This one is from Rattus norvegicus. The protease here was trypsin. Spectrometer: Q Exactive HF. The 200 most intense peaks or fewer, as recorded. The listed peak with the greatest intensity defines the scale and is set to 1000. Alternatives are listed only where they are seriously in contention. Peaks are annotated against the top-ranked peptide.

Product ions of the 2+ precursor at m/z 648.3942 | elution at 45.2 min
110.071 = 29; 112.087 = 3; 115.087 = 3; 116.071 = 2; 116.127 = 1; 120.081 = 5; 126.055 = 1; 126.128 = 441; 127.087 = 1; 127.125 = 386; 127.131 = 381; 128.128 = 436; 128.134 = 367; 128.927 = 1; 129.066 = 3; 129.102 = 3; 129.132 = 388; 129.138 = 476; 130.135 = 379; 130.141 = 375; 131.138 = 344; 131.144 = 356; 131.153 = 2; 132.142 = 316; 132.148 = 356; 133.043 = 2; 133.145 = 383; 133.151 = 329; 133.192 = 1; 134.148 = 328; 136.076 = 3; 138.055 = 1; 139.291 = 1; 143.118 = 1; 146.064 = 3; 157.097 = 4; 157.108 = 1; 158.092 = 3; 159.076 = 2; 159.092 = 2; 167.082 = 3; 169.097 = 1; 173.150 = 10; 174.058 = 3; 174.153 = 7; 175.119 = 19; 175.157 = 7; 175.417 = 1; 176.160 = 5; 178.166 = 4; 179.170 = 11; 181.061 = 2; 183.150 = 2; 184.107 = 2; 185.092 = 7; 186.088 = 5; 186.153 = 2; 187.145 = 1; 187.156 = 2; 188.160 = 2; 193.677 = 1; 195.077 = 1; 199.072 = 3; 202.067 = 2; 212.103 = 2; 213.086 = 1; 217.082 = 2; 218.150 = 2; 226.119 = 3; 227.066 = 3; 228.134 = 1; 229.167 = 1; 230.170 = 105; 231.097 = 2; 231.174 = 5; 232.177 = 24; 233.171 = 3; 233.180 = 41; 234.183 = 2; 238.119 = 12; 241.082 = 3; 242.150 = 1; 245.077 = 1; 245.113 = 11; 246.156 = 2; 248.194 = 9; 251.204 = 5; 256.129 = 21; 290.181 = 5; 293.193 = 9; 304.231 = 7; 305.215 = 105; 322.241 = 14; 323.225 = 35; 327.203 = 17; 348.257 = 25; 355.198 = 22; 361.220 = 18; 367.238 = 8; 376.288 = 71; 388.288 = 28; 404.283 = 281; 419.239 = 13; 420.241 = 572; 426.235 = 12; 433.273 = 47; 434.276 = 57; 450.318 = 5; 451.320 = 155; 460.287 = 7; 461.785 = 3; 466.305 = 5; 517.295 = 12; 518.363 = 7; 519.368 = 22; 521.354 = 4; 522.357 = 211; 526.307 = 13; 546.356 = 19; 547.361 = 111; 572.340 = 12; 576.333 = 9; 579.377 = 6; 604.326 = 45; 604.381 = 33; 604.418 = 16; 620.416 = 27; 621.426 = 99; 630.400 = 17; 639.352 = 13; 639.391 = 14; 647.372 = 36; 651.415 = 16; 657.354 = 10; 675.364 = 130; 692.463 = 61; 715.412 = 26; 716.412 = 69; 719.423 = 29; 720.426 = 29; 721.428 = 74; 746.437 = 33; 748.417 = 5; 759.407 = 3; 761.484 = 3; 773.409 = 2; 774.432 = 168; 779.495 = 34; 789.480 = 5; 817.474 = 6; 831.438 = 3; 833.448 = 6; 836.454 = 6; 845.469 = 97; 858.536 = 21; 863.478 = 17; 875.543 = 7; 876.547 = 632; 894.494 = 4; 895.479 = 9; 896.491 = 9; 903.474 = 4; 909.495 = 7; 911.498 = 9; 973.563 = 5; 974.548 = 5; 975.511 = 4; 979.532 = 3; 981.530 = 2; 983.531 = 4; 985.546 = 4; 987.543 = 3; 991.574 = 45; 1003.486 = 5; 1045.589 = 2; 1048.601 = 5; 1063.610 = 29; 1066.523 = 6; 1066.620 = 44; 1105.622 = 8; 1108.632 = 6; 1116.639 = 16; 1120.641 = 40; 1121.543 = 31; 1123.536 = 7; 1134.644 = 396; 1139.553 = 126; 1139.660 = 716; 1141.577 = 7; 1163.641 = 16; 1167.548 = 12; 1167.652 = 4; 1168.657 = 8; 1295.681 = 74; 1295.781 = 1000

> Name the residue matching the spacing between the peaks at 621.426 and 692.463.
Delta = 71.037; match: alanine (A) (residue mass 71.037).

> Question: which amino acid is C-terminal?
Lysine [K].

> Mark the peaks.
451.320 y1; 522.357 y2; 621.426 y3; 692.463 y4; 779.495 y5; 876.547 y6; 420.241 b1; 517.295 b2; 604.326 b3; 675.364 b4; 774.432 b5; 845.469 b6; 761.484 y5-H2O; 858.536 y6-H2O; 657.354 b4-H2O; 576.333 a3; 647.372 a4; 746.437 a5; 817.474 a6; 639.391 p-H2O++; 1295.781 p; 238.119 internal PSA-H2O; 242.150 internal AVA; 256.129 internal PSA; 355.198 internal PSAV; 426.235 internal PSAVA; 305.215 cleaved tag; 126.128 reporter ion; 127.125 reporter ion; 127.131 reporter ion; 128.128 reporter ion; 128.134 reporter ion; 129.132 reporter ion; 129.138 reporter ion; 130.135 reporter ion; 130.141 reporter ion; 131.138 reporter ion; 131.144 reporter ion; 132.142 reporter ion; 132.148 reporter ion; 133.145 reporter ion; 133.151 reporter ion; 134.148 reporter ion

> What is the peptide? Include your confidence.
[TMTpro]-DPSAVAK[TMTpro]
P(correct): 0.99